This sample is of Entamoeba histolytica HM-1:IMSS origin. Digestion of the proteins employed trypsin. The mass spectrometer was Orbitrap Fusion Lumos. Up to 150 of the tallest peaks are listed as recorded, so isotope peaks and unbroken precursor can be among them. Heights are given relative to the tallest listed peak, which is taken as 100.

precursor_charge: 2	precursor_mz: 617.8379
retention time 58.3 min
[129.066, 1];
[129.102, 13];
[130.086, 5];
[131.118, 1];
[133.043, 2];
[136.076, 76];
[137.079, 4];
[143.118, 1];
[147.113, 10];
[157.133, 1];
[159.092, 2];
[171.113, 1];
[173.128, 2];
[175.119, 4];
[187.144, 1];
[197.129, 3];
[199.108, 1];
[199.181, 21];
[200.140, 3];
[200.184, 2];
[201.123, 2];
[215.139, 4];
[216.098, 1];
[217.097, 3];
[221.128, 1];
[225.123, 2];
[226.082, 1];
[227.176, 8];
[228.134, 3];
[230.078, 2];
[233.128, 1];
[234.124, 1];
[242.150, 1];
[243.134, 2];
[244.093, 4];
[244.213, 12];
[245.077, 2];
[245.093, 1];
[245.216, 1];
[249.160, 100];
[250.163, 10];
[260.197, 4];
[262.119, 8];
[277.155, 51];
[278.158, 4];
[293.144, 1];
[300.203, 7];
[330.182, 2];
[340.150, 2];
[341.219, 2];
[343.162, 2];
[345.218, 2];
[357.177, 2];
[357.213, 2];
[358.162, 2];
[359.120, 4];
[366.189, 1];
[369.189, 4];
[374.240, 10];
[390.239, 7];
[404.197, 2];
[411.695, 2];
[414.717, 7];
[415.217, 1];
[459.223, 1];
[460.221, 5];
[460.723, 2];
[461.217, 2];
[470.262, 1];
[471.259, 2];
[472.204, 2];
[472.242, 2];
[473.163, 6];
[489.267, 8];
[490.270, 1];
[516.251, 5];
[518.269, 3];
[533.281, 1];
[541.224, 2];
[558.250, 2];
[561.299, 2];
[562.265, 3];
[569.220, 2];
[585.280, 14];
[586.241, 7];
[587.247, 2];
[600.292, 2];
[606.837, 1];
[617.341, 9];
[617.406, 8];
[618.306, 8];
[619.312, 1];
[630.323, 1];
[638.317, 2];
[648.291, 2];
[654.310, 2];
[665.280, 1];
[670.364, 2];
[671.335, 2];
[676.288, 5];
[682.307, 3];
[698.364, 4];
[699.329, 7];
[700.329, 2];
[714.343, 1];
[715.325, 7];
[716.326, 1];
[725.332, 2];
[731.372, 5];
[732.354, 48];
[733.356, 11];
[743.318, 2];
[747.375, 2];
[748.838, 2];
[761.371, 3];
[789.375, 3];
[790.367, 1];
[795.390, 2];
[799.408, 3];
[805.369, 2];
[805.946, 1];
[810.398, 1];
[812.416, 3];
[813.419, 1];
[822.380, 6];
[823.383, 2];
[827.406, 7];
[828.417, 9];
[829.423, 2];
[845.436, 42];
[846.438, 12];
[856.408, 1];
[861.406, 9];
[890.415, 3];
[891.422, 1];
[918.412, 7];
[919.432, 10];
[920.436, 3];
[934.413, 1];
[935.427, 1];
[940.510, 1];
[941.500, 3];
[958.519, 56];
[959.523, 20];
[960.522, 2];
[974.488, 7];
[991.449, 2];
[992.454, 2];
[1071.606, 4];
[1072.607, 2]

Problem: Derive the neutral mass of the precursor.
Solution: That works out to 1233.661 Da: (m/z − 1.00728) × 2.

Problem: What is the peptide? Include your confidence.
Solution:
1. YIIINEDNLK	0.99

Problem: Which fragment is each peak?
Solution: y1 (147.113), y2 (260.197), y3 (374.240), y4 (489.267), y6 (732.354), y7 (845.436), y8 (958.519), y9 (1071.606), b2 (277.155), b3 (390.239), y1-H2O (129.102), y1-NH3 (130.086), y3-NH3 (357.213), y4-H2O (471.259), y4-NH3 (472.242), y6-H2O (714.343), y6-NH3 (715.325), y7-NH3 (828.417), y8-H2O (940.510), y8-NH3 (941.500), a2 (249.160), internal II-CO (199.181), internal IN-CO (200.140), internal NE-CO (216.098), internal NE-H2O (226.082), internal II (227.176), internal IN (228.134), internal DN (230.078), internal NE (244.093), internal ED (245.077), internal IIN (341.219), internal DNL (343.162), internal INE (357.177), internal NED (359.120), internal IINE (470.262), internal INED (472.204), internal NEDN (473.163), Y immonium (136.076), Y immonium isotope (137.079), internal II-CO isotope (200.184), internal NE isotope (245.093), a2 isotope (250.163), b2 isotope (278.158), y4 isotope (490.270), y6-NH3 isotope (716.326), y6 isotope (733.356), y7-NH3 isotope (829.423), y7 isotope (846.438), y8 isotope (959.523), y8 2nd isotope (960.522), y9 isotope (1072.607)
Likely co-fragmented peptide: FNLEDVTNQR, charge 2, m/z 618.30; its peaks: y1 (175.119), b2 (262.119), y4 (518.269), y5 (617.341), y7 (861.406), y8 (974.488)